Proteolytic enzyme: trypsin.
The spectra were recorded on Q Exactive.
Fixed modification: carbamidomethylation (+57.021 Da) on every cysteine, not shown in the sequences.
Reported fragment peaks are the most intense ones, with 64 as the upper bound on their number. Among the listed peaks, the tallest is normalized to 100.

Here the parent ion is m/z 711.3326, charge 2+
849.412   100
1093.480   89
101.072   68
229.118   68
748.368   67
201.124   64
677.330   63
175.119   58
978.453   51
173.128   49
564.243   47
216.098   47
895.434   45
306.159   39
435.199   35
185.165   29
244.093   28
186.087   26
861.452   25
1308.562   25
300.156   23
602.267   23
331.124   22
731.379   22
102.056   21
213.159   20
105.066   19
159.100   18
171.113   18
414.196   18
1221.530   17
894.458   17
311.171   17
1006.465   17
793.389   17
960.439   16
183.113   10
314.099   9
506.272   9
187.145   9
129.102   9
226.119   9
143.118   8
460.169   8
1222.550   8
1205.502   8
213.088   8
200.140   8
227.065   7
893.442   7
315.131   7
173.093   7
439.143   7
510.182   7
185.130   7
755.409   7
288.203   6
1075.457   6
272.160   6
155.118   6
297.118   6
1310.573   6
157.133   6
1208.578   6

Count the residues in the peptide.
12 amino acid residues.

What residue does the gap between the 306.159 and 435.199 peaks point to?
Taking the difference yields 129.040, in agreement with glutamate (E), residue mass 129.043.

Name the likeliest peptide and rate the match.
LSQDETALEEMR [99%]

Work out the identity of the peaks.
175.119: y1
306.159: y2
435.199: y3
564.243: y4
677.330: y5
748.368: y6
849.412: y7
978.453: y8
1093.480: y9
1221.530: y10
1308.562: y11
201.124: b2
960.439: y8-H2O
1075.457: y9-H2O
602.267: y10-H2O(2+)
183.113: b2-H2O
311.171: b3-H2O
173.128: a2
157.133: internal AL-CO
173.093: internal TA
185.130: internal AL
216.098: internal SQ
244.093: internal QD
331.124: internal SQD
460.169: internal SQDE
101.072: immonium Q
102.056: immonium E